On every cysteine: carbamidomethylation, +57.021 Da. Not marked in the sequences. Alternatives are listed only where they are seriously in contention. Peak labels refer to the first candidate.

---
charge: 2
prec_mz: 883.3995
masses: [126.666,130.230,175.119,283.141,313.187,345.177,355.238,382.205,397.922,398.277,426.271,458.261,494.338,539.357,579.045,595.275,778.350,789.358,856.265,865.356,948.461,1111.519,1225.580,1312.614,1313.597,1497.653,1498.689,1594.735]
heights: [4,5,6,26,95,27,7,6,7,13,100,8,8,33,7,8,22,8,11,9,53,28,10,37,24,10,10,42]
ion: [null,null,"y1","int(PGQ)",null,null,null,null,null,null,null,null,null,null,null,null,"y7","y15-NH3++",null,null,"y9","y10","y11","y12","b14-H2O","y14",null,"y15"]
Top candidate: GNPGQSNYGLANSAMER
Assignment confidence: near certain
Mods: none
Observed mass: 1764.784 Da
Stretches of unproven order: G1-N2, G4-Q5, G9-L10, A11-E16

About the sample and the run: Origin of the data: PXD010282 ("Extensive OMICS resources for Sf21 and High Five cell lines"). Species listed for the study: Spodoptera frugiperda and Trichoplusia ni. Recorded for this sample: strain: High Five; material: cells; extract: tryptic peptides, high pH reversed-phase prefractionated; method: MaxQuant Andromeda peak list, HCD FTMS. Cleavage enzyme: trypsin. Where isotope peaks gave a fragment's charge, it was converted to its singly charged m/z.